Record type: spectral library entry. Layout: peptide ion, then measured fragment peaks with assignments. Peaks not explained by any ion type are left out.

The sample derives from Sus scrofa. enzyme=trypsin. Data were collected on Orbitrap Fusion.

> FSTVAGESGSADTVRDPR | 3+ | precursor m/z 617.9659
173.1283 5 int. TV-CO
175.1185 4 y1
183.1127 3 int. TV-H2O
201.1234 2 int. TV
207.1127 5 a2
216.0980 1 int. GSA
217.0969 2 b2-H2O
235.1080 3 b2
255.1469 2 y2-NH3
272.1718 100 y2
318.1454 13 b3-H2O
336.1551 2 b3
357.1783 2 int. VAGE
359.1937 2 int. STVA
417.2143 4 b4-H2O
472.2522 3 int. DTVR
488.2510 1 b5-H2O
580.7872 3 y11^2
645.3090 2 y12^2
664.8085 3 y13-H2O^2
665.3111 3 y13-NH3^2
673.8204 9 y13^2
709.3392 14 y14^2
758.8723 5 y15^2
809.3977 5 y16^2
852.9129 3 y17^2
ID confidence: 99%

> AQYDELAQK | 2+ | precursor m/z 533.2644
129.1021 3 y1-H2O
130.0862 2 y1-NH3
136.0756 3 imm(Y)
147.1127 6 y1
172.1079 3 a2
183.0764 38 b2-NH3
200.1031 52 b2
245.0772 3 int. DE
257.1613 5 y2-H2O
258.1452 6 y2-NH3
275.1718 10 y2
279.0979 2 int. YD
313.1879 1 int. LAQ
329.1831 1 y3-NH3
346.2091 15 y3
358.1619 4 int. DEL
363.1673 3 b3
390.1309 2 int. YDE-H2O
408.1411 5 int. YDE
429.1985 4 int. DELA
433.7177 1 y7^2
459.2938 11 y4
488.7418 15 y8-H2O^2
521.2253 4 int. YDEL
524.7534 2 p-NH3^2
570.3251 2 y5-H2O
588.3368 15 y5
686.3371 1 y6-NH3
702.3127 1 b6-H2O
703.3629 28 y6
720.3211 4 b6
848.4125 1 y7-H2O
849.4037 3 y7-NH3
866.4259 100 y7
977.4578 12 y8-NH3
ID confidence: 99%

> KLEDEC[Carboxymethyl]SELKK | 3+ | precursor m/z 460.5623
129.1021 100 y1-H2O
130.0861 23 y1-NH3
147.1126 33 y1
225.1603 7 b2-NH3
242.1861 16 b2
275.2078 16 y2
302.6875 11 y5^2
371.2302 9 b3
383.1952 9 y6^2
388.2924 22 y3
438.7102 13 y7-H2O^2
454.8877 42 p-NH3^3
469.2311 16 b4-NH3
486.2567 29 b4
499.3250 9 y4-H2O
505.2306 6 y8^2
517.3359 16 y4
560.7457 17 y9-H2O^2
569.7517 10 y9^2
597.2869 7 b5-H2O
598.2765 16 b5-NH3
604.3664 43 y5
615.2988 28 b5
626.2923 26 y10^2
765.3813 23 y6
776.3147 8 b6
894.4228 7 y7
992.3950 5 b8
1009.4474 17 y8
ID confidence: 99%